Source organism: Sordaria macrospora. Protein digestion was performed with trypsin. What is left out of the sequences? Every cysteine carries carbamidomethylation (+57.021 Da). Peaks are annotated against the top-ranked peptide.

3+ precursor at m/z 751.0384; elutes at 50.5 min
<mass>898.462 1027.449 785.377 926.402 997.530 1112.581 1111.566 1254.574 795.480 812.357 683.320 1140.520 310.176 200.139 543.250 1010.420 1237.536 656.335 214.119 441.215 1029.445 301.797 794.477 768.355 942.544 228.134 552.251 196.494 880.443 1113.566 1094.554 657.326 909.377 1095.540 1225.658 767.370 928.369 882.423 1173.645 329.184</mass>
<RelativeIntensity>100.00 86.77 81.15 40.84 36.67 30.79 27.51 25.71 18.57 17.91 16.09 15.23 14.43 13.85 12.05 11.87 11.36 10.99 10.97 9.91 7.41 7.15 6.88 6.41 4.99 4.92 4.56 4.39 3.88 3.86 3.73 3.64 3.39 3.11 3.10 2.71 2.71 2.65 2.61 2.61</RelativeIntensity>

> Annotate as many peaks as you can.
898.46 [b8] | 1027.45 [y8] | 785.38 [b7] | 926.40 [y7] | 997.53 [b9] | 1111.57 [b10] | 1254.57 [y10] | 812.36 [y6] | 683.32 [y5] | 310.18 [y2] | 200.14 [internal NI-CO] | 543.25 [b5] | 1010.42 [y8-NH3] | 656.34 [b6] | 214.12 [internal VN] | 441.22 [y3] | 768.36 [b7-NH3] | 228.13 [internal NI] | 552.25 [y4-NH3] | 880.44 [b8-H2O] | 1094.55 [b10-NH3] | 909.38 [y7-NH3] | 767.37 [b7-H2O] | 329.18 [internal NIT]

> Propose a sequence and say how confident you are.
#1 KGQNDLELVNITNENQMYK [very strong, 99%]

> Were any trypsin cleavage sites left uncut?
Yes; the enzyme missed 1, after K1.

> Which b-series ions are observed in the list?
b5, b6, b7, b8, b9 and b10.

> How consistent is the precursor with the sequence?
Calc. m/z 751.0390, error -0.7 ppm.

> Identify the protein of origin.
Clathrin heavy chain (SMACR_05963, A0A8S8ZQY1), residues 931 to 949.